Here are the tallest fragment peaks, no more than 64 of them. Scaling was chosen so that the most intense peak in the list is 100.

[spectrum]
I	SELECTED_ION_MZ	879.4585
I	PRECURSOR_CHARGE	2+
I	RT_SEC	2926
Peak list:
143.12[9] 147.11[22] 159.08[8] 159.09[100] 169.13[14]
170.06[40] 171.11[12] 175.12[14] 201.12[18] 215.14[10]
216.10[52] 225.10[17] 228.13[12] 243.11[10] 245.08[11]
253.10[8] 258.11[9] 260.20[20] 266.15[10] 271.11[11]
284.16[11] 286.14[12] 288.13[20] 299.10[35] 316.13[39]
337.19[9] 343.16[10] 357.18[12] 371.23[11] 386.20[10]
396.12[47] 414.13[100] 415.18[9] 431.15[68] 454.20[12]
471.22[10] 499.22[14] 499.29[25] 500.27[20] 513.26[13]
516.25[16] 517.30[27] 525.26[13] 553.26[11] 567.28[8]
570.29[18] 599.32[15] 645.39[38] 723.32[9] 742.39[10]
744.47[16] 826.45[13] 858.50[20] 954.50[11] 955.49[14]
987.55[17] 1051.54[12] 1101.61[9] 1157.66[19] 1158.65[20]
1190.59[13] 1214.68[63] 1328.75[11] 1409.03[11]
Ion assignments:
- y1, 147.11
- y2, 260.20
- y4, 517.30
- y5, 645.39
- y6, 744.47
- y7, 858.50
- y8, 987.55
- y10, 1157.66
- y11, 1214.68
- b2, 316.13
- b3, 431.15
- y3-H2O, 371.23
- y4-H2O, 499.29
- y4-NH3, 500.27
- y11-NH3 2+, 599.32
- a2, 288.13
- IG-CO internal, 143.12
- IG internal, 171.11
- IGG internal, 228.13
- ED internal, 245.08
- QE internal, 258.11
- DIG internal, 286.14
- ENV internal, 343.16
- LEN internal, 357.18
- EDIG internal, 415.18
- imm W, 159.09
Possible sequences:
1. WEDIGGLENVKQELK	near certain, 99%
Modifications: none | Elemental formula: C78H124N20O26 | Theoretical neutral mass: 1756.8996 Da | Precursor error: +1.6 ppm | Explained intensity: 49% | Bonds covered: 11 of 14 | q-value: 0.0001 | Protein match: Cell division control protein 48 (MMYC01_207717, A0A175VYV0) | Residues: 497-511 | Residues the ladder does not order: W1-E2, G6-L7, Q12-E13

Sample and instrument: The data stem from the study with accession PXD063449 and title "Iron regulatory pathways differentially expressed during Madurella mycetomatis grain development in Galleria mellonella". The sample is from Madurella mycetomatis. Mycelia grown 7 days in iron-deplete medium, ground in liquid nitrogen, SDS lysis, FASP tryptic digest; 250 ng peptides on Dionex RSLCnano with Q Exactive, 2 h 13 min gradient, Top15 DDA; Proteome Discoverer search. Recorded for this sample: strain: MM55; material: mycelia; treatment: iron limitation; time: 7 days; medium: iron-deplete yeast nitrogen base with glucose and glutamine, pH 6.5; extract: SDS lysate, FASP tryptic digest. Digestion enzyme: trypsin. Note that the data were acquired on Q Exactive with HCD fragmentation.